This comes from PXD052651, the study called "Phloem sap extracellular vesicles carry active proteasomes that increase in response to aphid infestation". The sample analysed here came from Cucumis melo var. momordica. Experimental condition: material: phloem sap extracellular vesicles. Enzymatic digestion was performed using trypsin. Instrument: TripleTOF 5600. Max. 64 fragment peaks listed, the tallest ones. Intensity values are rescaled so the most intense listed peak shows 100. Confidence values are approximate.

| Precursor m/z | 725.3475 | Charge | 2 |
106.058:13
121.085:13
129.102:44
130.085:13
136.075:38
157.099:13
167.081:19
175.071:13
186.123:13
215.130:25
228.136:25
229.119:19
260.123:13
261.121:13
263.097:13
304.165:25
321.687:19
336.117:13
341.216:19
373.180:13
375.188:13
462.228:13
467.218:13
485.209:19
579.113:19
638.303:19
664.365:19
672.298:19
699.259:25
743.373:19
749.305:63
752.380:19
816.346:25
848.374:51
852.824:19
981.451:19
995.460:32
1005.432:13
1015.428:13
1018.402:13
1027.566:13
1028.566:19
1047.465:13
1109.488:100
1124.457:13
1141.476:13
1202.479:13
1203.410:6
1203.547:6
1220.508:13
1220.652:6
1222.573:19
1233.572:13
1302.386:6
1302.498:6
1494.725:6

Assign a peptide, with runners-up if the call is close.
GVAINFVTNDDER [very strong]

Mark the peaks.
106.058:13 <?>
121.085:13 <?>
129.102:44 <a2>
130.085:13 <?>
136.075:38 <?>
157.099:13 <b2>
167.081:19 <?>
175.071:13 <?>
186.123:13 <?>
215.130:25 <?>
228.136:25 <b3>
229.119:19 <?>
260.123:13 <?>
261.121:13 <?>
263.097:13 <?>
304.165:25 <y2>
321.687:19 <?>
336.117:13 <?>
341.216:19 <b4>
373.180:13 <?>
375.188:13 <?>
462.228:13 <?>
467.218:13 <?>
485.209:19 <?>
579.113:19 <?>
638.303:19 <y11-H2O²⁺>
664.365:19 <?>
672.298:19 <?>
699.259:25 <?>
743.373:19 <?>
749.305:63 <y6>
752.380:19 <?>
816.346:25 <?>
848.374:51 <y7>
852.824:19 <?>
981.451:19 <?>
995.460:32 <y8>
1005.432:13 <?>
1015.428:13 <?>
1018.402:13 <?>
1027.566:13 <?>
1028.566:19 <?>
1047.465:13 <?>
1109.488:100 <y9>
1124.457:13 <?>
1141.476:13 <?>
1202.479:13 <?>
1203.410:6 <?>
1203.547:6 <?>
1220.508:13 <?>
1220.652:6 <?>
1222.573:19 <y10>
1233.572:13 <?>
1302.386:6 <?>
1302.498:6 <?>
1494.725:6 <?>

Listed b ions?
b2, b3 and b4.

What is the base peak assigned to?
m/z 1109.488 = y9; the last 9 residues (NFVTNDDER), charge 1+.

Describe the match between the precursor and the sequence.
The computed m/z is 725.3521; the error is therefore -6.3 ppm.

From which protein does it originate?
RNA helicase (E5676_scaffold347G001030, A0A5D3BWN0), residues 466 to 478.